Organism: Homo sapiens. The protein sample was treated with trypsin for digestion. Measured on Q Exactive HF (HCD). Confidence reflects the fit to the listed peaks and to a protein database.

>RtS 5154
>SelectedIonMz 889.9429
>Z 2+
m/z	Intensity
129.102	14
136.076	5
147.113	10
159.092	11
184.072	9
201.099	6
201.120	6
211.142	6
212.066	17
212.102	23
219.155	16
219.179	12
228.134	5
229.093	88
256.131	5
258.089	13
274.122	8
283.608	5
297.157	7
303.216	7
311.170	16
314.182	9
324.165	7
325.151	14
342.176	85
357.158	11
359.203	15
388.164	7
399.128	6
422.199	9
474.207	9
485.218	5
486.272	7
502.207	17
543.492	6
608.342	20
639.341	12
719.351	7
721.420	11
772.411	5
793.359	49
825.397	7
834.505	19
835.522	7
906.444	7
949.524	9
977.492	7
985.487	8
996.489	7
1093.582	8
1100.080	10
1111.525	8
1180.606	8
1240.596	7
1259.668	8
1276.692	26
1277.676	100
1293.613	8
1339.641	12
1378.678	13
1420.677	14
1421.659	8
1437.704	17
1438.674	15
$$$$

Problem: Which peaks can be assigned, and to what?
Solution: 1277.676 y12; 229.093 b2; 342.176 b3; 608.342 y5; 834.505 y7; 1437.704 y13; 212.066 b2-NH3; 502.207 b4; 1420.677 y13-NH3; 325.151 b3-NH3; 129.102 y1-H2O; 258.089 int C[+57.0215]P; 639.341 y12++; 721.420 y6; 147.113 y1; 314.182 a3; 949.524 y8; 1180.606 y11; 1259.668 y12-H2O; 1093.582 y10; 274.122 int LC[+57.0215]; 719.351 y13++; 324.165 b3-H2O; 388.164 int NLC[+57.0215]; 201.099 a2; 485.218 int NLC[+57.0215]P; 228.134 int NL

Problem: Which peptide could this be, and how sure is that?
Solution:
1. NNLC[+57.0215]PSGSN[+0.9840]IISNLFK, probability 98%

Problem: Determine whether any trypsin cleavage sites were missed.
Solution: No missed cleavages.